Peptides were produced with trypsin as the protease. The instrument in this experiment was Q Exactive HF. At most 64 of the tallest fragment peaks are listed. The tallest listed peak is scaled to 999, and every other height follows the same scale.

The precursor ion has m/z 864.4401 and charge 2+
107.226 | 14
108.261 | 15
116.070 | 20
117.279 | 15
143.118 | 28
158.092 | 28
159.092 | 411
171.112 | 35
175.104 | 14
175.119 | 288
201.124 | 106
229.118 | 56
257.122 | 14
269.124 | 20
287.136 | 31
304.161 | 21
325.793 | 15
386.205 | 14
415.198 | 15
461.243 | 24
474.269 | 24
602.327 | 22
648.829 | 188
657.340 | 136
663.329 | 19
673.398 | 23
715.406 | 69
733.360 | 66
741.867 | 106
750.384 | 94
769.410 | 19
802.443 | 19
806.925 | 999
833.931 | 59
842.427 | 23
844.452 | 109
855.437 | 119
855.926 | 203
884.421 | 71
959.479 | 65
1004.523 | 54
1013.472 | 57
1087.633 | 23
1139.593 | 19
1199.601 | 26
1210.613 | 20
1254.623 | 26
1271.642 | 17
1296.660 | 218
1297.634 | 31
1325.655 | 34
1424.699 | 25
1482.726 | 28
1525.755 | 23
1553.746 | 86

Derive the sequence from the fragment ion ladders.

Precursor record: m/z 864.4401 | charge 2+ | neutral mass 1726.866 Da.

y series from the C-terminal end, starting value H2O + H+ (19.018):
y1 175.119: +156.101 = R
y2 304.161: +129.042 = E
y4 474.269: +170.108 = a gap (could be A + V, or G + L/I, in either order)
y5 602.327: +128.058 = Q
y6 715.406: +113.079 = L/I
y7 844.452: +129.046 = E
y8 959.479: +115.027 = D
Last y ion to whole peptide (MH+): 768.39 = residues left unassigned

The b series goes from the N-terminus, and its starting value is a proton (1.007):
b2 229.118: +228.111 = a gap (could be D + L/I, or E + V, or M + P, in either order)
b3 415.198: +186.080 = W
b? 769.410: +354.212 = residues left unassigned
b? 884.421: +115.011 = D
b? 1013.472: +129.051 = E
b? 1254.623: +241.151 = a gap (could be L/I + Q, in either order)
b? 1325.655: +71.032 = A
b? 1553.746: +228.091 = a gap (could be M + P, or N + N, in either order)
From: last b ion; to: whole peptide (MH+ - H2O); difference: 156.12 = R

b 1325.655 plus y 304.161 differs from the neutral mass plus two protons by 99.06 = V

What the steps support is {228.111}W{354.212}DELQAVER; they leave the rest open. Read L as L or I.

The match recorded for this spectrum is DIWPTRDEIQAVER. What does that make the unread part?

Gap 228.111 -> DI (228.111)
Gap 354.212 -> PTR (354.202)
The whole peptide comes to 1726.864 Da, against 1726.866 measured.

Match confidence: very high
Ion assignments:
y13(2+) 806.925
imm. W 159.092
y1 175.119
y11-17 1296.660
parent-17(2+) 855.926
y11-17(2+) 648.829
y11(2+) 657.340
parent-18(2+) 855.437
y7 844.452
a2 201.124
y12-17(2+) 741.867
y12(2+) 750.384
b13 1553.746
b7 884.421
y6 715.406
y8 959.479
b8 1013.472
b2 229.118
int AV 171.112
b11 1325.655
y2-17 287.136
y12-17 1482.726
int AV-28 143.118
y1-17 158.092
y10-17 1199.601
b10 1254.623
b12 1424.699
y4 474.269
a13 1525.755
y5 602.327
y2 304.161
b11(2+) 663.329
b6 769.410
b3 415.198
y3-17 386.205